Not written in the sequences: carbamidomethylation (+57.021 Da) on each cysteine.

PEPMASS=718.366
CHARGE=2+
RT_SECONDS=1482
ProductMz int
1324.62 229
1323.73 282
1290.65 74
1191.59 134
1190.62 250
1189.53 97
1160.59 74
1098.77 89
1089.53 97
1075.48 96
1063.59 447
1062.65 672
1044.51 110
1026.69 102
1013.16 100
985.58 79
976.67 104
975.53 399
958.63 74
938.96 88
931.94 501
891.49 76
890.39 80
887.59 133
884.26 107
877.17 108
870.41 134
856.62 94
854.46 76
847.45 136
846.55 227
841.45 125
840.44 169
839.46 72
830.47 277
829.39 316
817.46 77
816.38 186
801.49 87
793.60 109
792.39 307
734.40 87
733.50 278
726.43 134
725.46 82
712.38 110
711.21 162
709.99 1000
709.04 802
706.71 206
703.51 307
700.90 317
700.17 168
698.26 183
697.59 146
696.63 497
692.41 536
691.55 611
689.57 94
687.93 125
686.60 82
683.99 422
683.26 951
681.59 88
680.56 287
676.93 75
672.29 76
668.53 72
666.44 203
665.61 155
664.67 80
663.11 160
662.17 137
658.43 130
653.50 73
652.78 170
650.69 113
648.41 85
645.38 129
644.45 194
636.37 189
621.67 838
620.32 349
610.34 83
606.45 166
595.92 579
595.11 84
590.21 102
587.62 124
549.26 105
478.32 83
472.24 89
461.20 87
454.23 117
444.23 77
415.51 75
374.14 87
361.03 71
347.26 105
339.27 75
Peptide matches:
1) MNKSELIAAMAEK, probability 99%
Mods: none
Molecular formula: C60H106N16O20S2
Bonds covered: 10 of 12
From protein: HU family DNA-binding protein (B2M23_07500, A0AAC9W269)
Taxon: Eubacterium limosum
Precursor neutral mass: 1434.717 Da
Residues the ladder does not order: M1-N2, E12-K13
Peak annotations: 347.26 is y3+ | 374.14 is b3+ | 444.23 is b4-NH3+ | 461.20 is b4+ | 478.32 is y4+ | 549.26 is y5+ | 590.21 is b5+ | 595.92 is y11++ | 620.32 is y6+ | 703.51 is b6+ | 709.04 is parent-H2O++ | 733.50 is y7+ | 734.40 is y7+ 13C | 816.38 is b7+ | 817.46 is b7+ 13C | 846.55 is y8+ | 847.45 is y8+ 13C | 870.41 is b8-NH3+ | 887.59 is b8+ | 975.53 is y9+ | 976.67 is y9+ 13C | 1062.65 is y10+ | 1063.59 is y10+ 13C | 1089.53 is b10+ | 1160.59 is b11+ | 1190.62 is y11+ | 1191.59 is y11+ 13C

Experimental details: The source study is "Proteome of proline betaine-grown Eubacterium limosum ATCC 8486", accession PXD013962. Sample: Eubacterium limosum. Cleavage enzyme: trypsin. The data come from Orbitrap Fusion. Fragment masses are of low resolution, good to about 0.5 m/z.